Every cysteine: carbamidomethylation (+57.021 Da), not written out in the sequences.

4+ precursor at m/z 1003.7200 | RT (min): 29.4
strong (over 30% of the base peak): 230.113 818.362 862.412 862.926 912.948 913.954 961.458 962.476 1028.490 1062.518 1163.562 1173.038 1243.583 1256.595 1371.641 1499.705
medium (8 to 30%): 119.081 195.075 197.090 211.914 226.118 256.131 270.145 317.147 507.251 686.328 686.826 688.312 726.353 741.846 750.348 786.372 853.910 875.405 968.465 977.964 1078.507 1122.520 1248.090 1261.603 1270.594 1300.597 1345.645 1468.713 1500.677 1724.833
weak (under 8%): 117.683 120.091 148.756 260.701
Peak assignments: 507.251 is y(5)+ | 961.458 is y(9)+ | 1062.518 is y(10)+ | 1163.562 is y(11)+ | 1468.713 is y(14)+ | 862.412 is y(17)++ | 912.948 is y(18)++ | 1078.507 is y(21)++ | 1256.595 is y(25)++ | 230.113 is b(2)+ | 317.147 is b(3)+ | 818.362 is b(7)+ | 1243.583 is b(11)+ | 1371.641 is b(12)+ | 686.328 is b(12)++ | 1499.705 is b(13)+ | 750.348 is b(13)++ | 726.353 is y(14)-NH3++ | 853.910 is y(17)-NH3++ | 968.465 is y(19)-H2O++ | 1248.090 is y(25)-NH3++ | 741.846 is b(13)-NH3++ | 226.118 is int. PQ | 256.131 is int. PAS | 270.145 is int. PAT | 686.826 is b(12)++ M+1
ID: TQSEESRPQSLQQPATSTTETPASPAHTTPQTQSTSGR with an M+1 precursor
P(correct): 0.80
Other contenders: TQSEESRPQSLQ[Deamidated]QPATSTTETPASPAHTTPQTQSTSGR (prob. 0.05)
Deamidation and a 13C precursor both add about 1 Da.
From protein: Cyclic AMP-dependent transcription factor ATF-2 (ATF2, P15336); Residues: 305-342; Taxon: Homo sapiens; Neutral mass: 4010.851 Da (M+1 peak)

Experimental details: Organism of origin: Homo sapiens. Proteolysis: trypsin. Acquired with HCD fragmentation.